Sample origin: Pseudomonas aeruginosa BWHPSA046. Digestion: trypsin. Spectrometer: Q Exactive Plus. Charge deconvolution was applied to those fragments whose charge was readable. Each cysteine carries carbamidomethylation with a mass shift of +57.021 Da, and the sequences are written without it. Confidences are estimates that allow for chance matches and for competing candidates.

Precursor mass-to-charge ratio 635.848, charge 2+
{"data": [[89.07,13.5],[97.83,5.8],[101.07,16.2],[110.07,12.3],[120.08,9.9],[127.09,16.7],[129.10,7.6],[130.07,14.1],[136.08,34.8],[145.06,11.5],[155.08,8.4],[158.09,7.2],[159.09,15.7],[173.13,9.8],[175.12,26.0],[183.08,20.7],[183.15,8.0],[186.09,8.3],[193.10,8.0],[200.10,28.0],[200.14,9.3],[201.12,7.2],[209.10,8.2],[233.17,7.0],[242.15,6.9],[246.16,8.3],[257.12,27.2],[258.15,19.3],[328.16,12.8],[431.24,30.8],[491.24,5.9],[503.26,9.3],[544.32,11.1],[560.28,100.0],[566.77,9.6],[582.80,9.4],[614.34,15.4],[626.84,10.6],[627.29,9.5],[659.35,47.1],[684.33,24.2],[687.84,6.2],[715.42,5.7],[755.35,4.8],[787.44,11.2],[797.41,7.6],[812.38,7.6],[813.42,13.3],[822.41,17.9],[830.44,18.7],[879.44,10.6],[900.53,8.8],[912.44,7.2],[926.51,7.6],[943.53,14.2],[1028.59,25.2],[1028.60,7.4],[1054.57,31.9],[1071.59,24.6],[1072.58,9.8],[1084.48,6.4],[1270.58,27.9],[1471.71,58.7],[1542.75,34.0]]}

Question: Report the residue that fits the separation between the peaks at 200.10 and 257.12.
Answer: Measured gap 57.02 versus residue mass 57.02: a match to glycine (G).

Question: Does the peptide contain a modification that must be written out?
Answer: Yes, it carries carbamylation on K7.

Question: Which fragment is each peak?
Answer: 1054.57 y10-NH3+, 431.24 y4+, 200.10 b2+, 257.12 b3+, 175.12 y1+, 1071.59 y10+, 183.08 b2-NH3+, 830.44 y7+, 101.07 imm. Q, 943.53 y8+, 813.42 y7-NH3+, 328.16 b4+, 544.32 y5+, 626.84 prec-H2O++, 926.51 y8-NH3+, 158.09 y1-NH3+, 242.15 int. GAI, 715.42 y6+

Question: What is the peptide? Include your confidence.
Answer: AQGAIDK(+43.01)LGAQR 90%

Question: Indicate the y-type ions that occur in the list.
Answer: y1, y4, y5, y6, y7, y8 and y10.

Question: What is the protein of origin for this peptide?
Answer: N-acetyltransferase (CAZ10_22330, A0A263PYZ8), residues 143 to 154 (shared; other genes: 5).